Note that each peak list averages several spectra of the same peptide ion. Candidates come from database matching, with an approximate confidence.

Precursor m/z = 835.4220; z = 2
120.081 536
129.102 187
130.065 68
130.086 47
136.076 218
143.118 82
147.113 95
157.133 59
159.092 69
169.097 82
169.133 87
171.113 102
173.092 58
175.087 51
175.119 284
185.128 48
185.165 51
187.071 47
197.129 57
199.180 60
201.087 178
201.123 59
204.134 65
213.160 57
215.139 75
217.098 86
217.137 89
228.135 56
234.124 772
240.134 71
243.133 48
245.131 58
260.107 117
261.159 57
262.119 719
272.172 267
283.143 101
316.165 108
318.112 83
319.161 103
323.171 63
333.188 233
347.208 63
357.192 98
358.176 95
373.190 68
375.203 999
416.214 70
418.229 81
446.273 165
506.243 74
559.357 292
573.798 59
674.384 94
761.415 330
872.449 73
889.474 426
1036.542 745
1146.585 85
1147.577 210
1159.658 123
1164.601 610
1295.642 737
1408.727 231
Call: NFLMQFQSDILGTR, very strong, 99%
Mods: none | Chemical formula: C74H116N20O22S | Monoisotopic mass: 1668.8294 Da | Share of listed intensity explained: 75% | Taxon: Escherichia coli | Order not shown by the fragments: N1-F2, G12-T13
Labelled peaks: 120.081 imm(F), 143.118 int(LG-CO), 171.113 int(LG), 175.119 y1, 217.137 int(LM-CO), 234.124 a2, 245.131 int(LM), 260.107 int(MQ), 261.159 int(FL), 262.119 b2, 316.165 y3-NH3, 333.188 y3, 347.208 a3, 357.192 b3-H2O, 358.176 b3-NH3, 373.190 int(LMQ), 375.203 b3, 446.273 y4, 506.243 b4, 559.357 y5, 573.798 y10-H2O²⁺, 674.384 y6, 761.415 y7, 872.449 y8-NH3, 889.474 y8, 1036.542 y9, 1146.585 y10-H2O, 1147.577 y10-NH3, 1164.601 y10, 1295.642 y11, 1408.727 y12

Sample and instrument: This one is from Escherichia coli. Fragmentation: HCD.